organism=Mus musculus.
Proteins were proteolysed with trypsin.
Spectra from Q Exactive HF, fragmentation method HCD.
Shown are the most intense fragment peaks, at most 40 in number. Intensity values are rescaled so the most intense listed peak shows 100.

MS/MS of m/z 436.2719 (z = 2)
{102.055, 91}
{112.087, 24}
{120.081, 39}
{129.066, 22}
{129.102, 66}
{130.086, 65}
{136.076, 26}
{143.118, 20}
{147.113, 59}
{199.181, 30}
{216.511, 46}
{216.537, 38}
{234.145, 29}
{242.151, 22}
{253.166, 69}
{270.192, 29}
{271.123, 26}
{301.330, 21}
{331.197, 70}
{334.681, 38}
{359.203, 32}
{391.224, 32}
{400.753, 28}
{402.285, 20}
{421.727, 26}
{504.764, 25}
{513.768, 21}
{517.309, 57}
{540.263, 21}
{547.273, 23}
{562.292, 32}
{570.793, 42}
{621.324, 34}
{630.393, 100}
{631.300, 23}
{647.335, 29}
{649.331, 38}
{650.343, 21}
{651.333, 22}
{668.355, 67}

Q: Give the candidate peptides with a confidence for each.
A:
1. AGLLDRVK (very strong)

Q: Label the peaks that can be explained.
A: 147.113 -> y1+ +K | 402.285 -> y3+ +RV | 517.309 -> y4+ +D | 630.393 -> y5+ +L | 400.753 -> y7++ +GL | 129.066 -> b2+ +AG | 242.151 -> b3+ +L | 129.102 -> y1-H2O+ | 130.086 -> y1-NH3+ | 112.087 -> R-NH3 immonium